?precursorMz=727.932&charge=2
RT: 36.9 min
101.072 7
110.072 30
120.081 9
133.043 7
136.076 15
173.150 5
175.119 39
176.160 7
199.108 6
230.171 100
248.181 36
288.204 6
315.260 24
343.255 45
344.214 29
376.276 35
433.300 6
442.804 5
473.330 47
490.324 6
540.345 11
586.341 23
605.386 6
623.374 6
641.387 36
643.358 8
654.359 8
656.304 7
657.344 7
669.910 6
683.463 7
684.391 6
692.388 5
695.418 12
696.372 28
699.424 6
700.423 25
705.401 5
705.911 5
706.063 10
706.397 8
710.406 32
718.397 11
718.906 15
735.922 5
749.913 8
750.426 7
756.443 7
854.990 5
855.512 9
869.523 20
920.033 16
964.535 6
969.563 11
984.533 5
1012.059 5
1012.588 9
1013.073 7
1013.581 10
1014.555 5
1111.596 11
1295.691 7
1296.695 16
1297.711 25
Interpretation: [+229.1629]-LQDGIVNPTIR, very high
Modifications: a TMT 6/10/11-plex tag on the N-terminus; Neutral mass: 1453.849 Da; Residues whose order the peaks leave open: P8-T9
Annotated peaks:
101.072 7 <Imm-Q>
110.072 30 <?>
120.081 9 <?>
133.043 7 <?>
136.076 15 <?>
173.150 5 <?>
175.119 39 <y1>
176.160 7 <?>
199.108 6 <?>
230.171 100 <tag ion>
248.181 36 <?>
288.204 6 <y2>
315.260 24 <a1>
343.255 45 <b1>
344.214 29 <?>
376.276 35 <?>
433.300 6 <?>
442.804 5 <?>
473.330 47 <?>
490.324 6 <?>
540.345 11 <?>
586.341 23 <b3>
605.386 6 <?>
623.374 6 <?>
641.387 36 <?>
643.358 8 <b4>
654.359 8 <?>
656.304 7 <?>
657.344 7 <?>
669.910 6 <?>
683.463 7 <?>
684.391 6 <?>
692.388 5 <?>
695.418 12 <?>
696.372 28 <?>
699.424 6 <y6>
700.423 25 <?>
705.401 5 <?>
705.911 5 <?>
706.063 10 <?>
706.397 8 <?>
710.406 32 <?>
718.397 11 <?>
718.906 15 <?>
735.922 5 <?>
749.913 8 <?>
750.426 7 <?>
756.443 7 <b5>
854.990 5 <?>
855.512 9 <b6>
869.523 20 <y8>
920.033 16 <?>
964.535 6 <?>
969.563 11 <b7>
984.533 5 <y9>
1012.059 5 <?>
1012.588 9 <?>
1013.073 7 <?>
1013.581 10 <?>
1014.555 5 <?>
1111.596 11 <?>
1295.691 7 <?>
1296.695 16 <?>
1297.711 25 <?>

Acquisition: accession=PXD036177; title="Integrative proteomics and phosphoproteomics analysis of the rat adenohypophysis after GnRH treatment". The sample was prepared from Rattus norvegicus. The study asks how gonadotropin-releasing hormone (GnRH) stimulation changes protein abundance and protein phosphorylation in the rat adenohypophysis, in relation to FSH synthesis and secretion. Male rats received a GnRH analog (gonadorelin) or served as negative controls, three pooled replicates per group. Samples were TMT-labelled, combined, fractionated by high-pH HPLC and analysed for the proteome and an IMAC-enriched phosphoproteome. Conditions of this sample: material: adenohypophysis; multiplexed conditions: negative control and GnRH (gonadorelin) treated. The enzyme used for digestion was trypsin. The spectra come from Q Exactive HF, and fragmentation was by HCD.